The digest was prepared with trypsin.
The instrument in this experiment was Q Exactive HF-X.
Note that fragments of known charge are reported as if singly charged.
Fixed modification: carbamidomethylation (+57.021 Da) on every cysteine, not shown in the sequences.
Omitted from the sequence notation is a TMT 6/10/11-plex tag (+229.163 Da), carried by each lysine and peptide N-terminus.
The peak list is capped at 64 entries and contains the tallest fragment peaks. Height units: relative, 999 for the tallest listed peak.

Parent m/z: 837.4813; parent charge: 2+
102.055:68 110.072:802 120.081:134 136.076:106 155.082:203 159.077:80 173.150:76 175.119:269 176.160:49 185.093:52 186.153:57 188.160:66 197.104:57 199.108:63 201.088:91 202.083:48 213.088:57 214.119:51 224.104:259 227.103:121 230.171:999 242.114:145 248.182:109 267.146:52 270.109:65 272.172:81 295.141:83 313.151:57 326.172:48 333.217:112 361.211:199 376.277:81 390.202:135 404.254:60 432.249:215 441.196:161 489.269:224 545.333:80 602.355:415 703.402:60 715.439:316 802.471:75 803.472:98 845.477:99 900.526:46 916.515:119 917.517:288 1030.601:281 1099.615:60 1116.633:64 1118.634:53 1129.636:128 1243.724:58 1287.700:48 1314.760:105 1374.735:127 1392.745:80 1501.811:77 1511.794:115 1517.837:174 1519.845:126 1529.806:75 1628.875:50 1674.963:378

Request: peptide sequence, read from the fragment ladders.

Given a precursor m/z of 837.4813 and a charge of 2+, the neutral mass equals 1672.948 Da.

y ladder, read from the C-terminal end, beginning with water plus a proton (19.018):
y1 175.119: +156.101 = R
y? 900.526: +725.407 = an unassigned stretch
y? 1129.636: +229.110 = a mass that would fit Q + T
Subtracting the last y ion from MH+: 544.32 = an unassigned stretch

b ladder (N-terminus first), start = proton (1.007):
b1 361.211: +360.204 = M with the terminal +229.16
b2 432.249: +71.038 = A
b3 545.333: +113.084 = L/I
b4 602.355: +57.022 = G
b5 703.402: +101.047 = T
b7 845.477: +142.075 = perhaps A + A
b8 916.515: +71.038 = A
b? 1287.700: +371.185 = an unassigned stretch
Remaining mass between the last b ion and MH+ - H2O: 368.24 = an unassigned stretch

Across the two ladders, b 703.402 to the complement of y 900.526: 71.03 = A
Across the two ladders, b 845.477 to the complement of y 900.526: 71.04 = A
Across the two ladders, b 1287.700 to the complement of y 175.119: 212.14 = a mass that would fit L/I + V

Reading, N- to C-terminus: MALGTAAA[gap 371.185][gap 212.14]R (unresolved stretches are given as masses). Any L could be I.

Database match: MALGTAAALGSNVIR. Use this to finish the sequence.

- LGSN: calculated 371.180, observed 371.185
- VI: calculated 212.152, observed 212.14
The whole peptide comes to 1672.950 Da, against 1672.948 measured.

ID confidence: 0.99
Fragment matches:
- 175.119: y1
- 214.119: int. AAA
- 230.171: intact tag
- 333.217: a1
- 361.211: b1
- 404.254: a2
- 432.249: b2
- 545.333: b3
- 602.355: b4
- 703.402: b5
- 845.477: b7
- 900.526: y9
- 916.515: b8
- 1129.636: y12
- 1287.700: b12